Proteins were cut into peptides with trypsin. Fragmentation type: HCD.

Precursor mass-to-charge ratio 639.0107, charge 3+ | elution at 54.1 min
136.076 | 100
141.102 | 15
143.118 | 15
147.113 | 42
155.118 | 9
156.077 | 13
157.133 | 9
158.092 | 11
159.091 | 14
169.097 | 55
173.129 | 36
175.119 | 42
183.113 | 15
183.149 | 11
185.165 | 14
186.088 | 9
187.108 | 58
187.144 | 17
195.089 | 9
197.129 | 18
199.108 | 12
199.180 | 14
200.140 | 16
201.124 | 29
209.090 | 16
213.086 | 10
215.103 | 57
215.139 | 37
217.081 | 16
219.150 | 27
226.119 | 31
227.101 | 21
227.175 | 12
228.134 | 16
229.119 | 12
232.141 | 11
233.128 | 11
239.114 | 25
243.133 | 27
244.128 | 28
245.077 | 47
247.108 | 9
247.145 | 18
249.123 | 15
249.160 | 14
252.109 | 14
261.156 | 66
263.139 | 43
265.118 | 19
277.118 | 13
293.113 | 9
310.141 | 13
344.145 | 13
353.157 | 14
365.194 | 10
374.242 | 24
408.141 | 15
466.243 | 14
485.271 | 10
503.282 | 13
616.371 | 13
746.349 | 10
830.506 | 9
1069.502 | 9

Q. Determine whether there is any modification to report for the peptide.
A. No, none.

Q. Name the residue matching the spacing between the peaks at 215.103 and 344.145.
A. The spacing comes out at 129.042. That corresponds to glutamate (E), residue mass 129.043.

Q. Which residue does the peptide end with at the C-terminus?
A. Lysine, written K.

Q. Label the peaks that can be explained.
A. 136.076: Y immonium; 147.113: y1; 187.108: a2; 215.103: b2; 244.128: y2-NH3; 261.156: y2; 344.145: b3; 353.157: internal-THN; 365.194: internal-HNL; 374.242: y3; 408.141: internal-DEY; 466.243: internal-ITHN; 485.271: y4-H2O; 503.282: y4; 616.371: y5; 830.506: y7

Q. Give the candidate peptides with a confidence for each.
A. VDEYITHNLTLLEINK
Confidence: 0.99

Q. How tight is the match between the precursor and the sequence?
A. m/z (calc) = 639.0106; error = +0.2 ppm.